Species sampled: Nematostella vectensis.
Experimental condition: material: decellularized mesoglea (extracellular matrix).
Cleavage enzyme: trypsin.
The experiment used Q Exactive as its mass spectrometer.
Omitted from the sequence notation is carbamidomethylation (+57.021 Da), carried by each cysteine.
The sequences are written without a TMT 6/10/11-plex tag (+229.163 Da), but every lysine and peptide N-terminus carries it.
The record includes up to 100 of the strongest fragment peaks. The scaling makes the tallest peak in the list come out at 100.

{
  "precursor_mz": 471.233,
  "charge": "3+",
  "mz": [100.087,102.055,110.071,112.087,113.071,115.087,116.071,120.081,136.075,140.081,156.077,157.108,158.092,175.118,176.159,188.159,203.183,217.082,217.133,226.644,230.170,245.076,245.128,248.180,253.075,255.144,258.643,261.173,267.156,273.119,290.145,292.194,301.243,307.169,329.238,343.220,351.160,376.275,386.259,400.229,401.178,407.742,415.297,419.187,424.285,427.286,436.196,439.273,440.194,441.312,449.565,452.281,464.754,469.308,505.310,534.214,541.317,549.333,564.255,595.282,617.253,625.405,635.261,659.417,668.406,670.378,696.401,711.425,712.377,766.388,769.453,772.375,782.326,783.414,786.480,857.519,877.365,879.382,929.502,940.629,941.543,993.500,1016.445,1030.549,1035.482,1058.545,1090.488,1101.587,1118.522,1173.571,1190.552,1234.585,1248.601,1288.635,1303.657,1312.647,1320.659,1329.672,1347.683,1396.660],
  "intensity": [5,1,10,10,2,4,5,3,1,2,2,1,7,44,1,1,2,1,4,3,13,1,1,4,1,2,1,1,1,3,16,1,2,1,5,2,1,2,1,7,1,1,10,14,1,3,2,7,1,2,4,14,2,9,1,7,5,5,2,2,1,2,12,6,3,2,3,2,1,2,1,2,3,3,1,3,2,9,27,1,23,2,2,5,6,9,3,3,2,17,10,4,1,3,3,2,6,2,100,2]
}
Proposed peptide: M[Oxidation]RPFTDEDR [high]
Theoretical neutral mass: 1410.6765 Da; Protein: Calcium-transporting ATPase (NEMVEDRAFT_v1g166010, A7S3H9); Protein's organism: Nematostella vectensis
Interpreted peaks: 102.055 immonium E | 112.087 immonium R-NH3 | 120.081 immonium F | 157.108 y1-H2O | 158.092 y1-NH3 | 175.118 y1 | 230.170 intact tag | 258.643 b2-NH3(2+) | 267.156 b2(2+) | 273.119 y2-NH3 | 290.145 y2 | 307.169 b3-NH3(2+) | 401.178 y3-H2O | 419.187 y3 | 440.194 y7(2+) | 469.308 b2-CH4SO | 505.310 a2 | 534.214 y4 | 617.253 y5-H2O | 635.261 y5 | 782.326 y6 | 879.382 y7 | 929.502 b6-CH4SO | 993.500 b6 | 1035.482 y8 | 1058.545 b7-CH4SO | 1173.571 b8-CH4SO